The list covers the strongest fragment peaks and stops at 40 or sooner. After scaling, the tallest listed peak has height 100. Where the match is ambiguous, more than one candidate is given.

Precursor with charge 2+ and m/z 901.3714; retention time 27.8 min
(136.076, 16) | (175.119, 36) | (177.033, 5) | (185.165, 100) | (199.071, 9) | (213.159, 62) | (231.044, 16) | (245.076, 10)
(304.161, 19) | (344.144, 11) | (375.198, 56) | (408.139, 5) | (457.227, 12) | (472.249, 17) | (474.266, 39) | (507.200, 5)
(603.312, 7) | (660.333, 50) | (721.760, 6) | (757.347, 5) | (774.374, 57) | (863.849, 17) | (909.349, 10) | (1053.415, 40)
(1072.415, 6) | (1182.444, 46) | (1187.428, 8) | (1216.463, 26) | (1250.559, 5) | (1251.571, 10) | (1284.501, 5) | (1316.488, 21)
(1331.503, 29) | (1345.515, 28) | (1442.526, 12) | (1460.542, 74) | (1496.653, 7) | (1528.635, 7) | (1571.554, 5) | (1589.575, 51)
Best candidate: IVEDYC[Glutathione]NGEVAER, very likely
Mods: glutathionylation on C6; Chemical formula: C72H112N20O30S2; Theoretical neutral mass: 1800.7295 Da; Error: -0.7 ppm; Explained intensity: 73%; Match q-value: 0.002; Protein: Adenylosuccinate lyase (SMACR_05360, A0A8S8ZNG2); Location: 435-447; Protein's organism: Sordaria macrospora; Observed mass: 1800.728 Da
Labelled peaks:
136.076  imm. Y
175.119  y1+
185.165  a2+
213.159  b2+
245.076  internal ED
304.161  y2+
344.144  internal VED
375.198  y3+
408.139  internal EDY
457.227  b4+
474.266  y4+
603.312  y5+
660.333  y6+
757.347  y7-NH3+
774.374  y7+
1182.444  y8+
1345.515  y9+
1442.526  y10-H2O+
1460.542  y10+
1589.575  y11+

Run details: Sample organism: Sordaria macrospora. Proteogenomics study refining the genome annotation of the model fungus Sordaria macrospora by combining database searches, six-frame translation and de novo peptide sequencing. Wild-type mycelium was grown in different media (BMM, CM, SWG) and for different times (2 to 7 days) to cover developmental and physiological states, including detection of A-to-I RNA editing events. Cleavage enzyme: trypsin.